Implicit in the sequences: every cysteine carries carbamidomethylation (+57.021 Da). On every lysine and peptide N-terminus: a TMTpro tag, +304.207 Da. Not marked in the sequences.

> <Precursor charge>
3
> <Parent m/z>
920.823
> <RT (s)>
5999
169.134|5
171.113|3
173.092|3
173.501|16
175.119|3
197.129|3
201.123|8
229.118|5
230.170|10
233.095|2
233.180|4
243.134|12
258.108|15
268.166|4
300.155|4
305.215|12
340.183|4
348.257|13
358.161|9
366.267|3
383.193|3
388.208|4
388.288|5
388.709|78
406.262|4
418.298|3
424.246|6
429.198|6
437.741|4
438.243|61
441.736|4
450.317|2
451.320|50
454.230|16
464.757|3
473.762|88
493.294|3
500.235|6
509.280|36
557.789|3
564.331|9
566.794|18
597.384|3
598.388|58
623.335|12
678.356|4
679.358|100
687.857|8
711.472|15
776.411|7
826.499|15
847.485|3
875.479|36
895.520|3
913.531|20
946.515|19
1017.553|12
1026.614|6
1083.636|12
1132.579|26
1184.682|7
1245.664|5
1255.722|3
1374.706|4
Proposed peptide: TSADPVAADLEMATGLSDIFK
How sure: 99%
Runners-up: none found
Molecular formula: C109[13C]14H200N24[15N]4O40S
Calculated monoisotopic mass: 2759.4548 Da
Explained intensity: 56%
Protein match: Coiled-coil domain-containing protein 127 (Ccdc127, Q6PEB9)
Taxon: Rattus norvegicus
Neutral mass: 2759.447 Da
Residues the ladder does not order: none
Ion assignments: PV-CO internal = 169.13; VA internal = 171.11; AT internal = 173.09; PV internal = 197.13; LS internal = 201.12; DL internal = 229.12; LE internal = 243.13; AAD internal = 258.11; PVA internal = 268.17; ADL internal = 300.16; intact tag = 305.22; DLE internal = 358.16; ADPV internal = 383.19; b1 = 406.26; ADLE internal = 429.20; y1 = 451.32; PVAAD internal = 454.23; b2 = 493.29; b3 = 564.33; y2 = 598.39; b4 = 679.36; y3 = 711.47; b5 = 776.41; y4 = 826.50; a6 = 847.49; b6 = 875.48; y5-H2O = 895.52; y5 = 913.53; b7 = 946.52; b8 = 1017.55; y6 = 1026.61; y7 = 1083.64; b9 = 1132.58; y8 = 1184.68; b10 = 1245.66; y9 = 1255.72; b11 = 1374.71

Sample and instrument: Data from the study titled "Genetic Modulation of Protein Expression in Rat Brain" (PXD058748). The sample was sourced from Rattus norvegicus. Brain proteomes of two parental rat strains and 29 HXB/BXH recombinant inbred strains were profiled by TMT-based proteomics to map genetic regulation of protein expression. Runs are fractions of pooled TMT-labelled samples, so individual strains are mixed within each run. Conditions of this sample: material: whole brain. Protein cleavage by trypsin. Measured on Orbitrap Fusion (HCD).